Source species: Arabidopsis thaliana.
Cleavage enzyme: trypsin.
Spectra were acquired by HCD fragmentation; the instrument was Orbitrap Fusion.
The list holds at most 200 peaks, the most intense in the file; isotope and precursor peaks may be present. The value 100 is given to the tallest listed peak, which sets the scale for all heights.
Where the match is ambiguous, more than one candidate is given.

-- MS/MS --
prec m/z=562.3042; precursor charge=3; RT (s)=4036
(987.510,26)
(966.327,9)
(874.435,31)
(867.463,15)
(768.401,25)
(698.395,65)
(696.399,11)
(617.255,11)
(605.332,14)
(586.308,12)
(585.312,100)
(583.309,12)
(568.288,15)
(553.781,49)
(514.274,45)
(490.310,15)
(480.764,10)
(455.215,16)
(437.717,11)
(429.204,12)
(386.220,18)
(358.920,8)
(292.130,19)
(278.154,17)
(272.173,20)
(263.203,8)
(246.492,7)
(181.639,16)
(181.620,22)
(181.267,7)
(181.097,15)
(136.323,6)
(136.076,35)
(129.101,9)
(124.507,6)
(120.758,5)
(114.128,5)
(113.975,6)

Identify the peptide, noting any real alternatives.
YQKPLEDILAQNPR [very high]

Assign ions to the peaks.
Imm-Y: 136.076
y2: 272.173
b2: 292.130
y3: 386.220
b7-NH3^2: 429.204
b7^2: 437.717
internal PLED: 455.215
y4: 514.274
y5-NH3: 568.288
y5: 585.312
y6: 698.395
b7: 874.435
b8: 987.510

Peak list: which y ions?
y2, y3, y4, y5 and y6.

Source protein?
Methionine--tRNA ligase, chloroplastic/mitochondrial (OVA1, Q9M2T9), residues 233 to 246 (shared; other genes: 3).

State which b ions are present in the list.
b2, b7 and b8.

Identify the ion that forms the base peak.
At m/z 585.312 the ion is y5, which denotes the last 5 residues (AQNPR), charge 1+.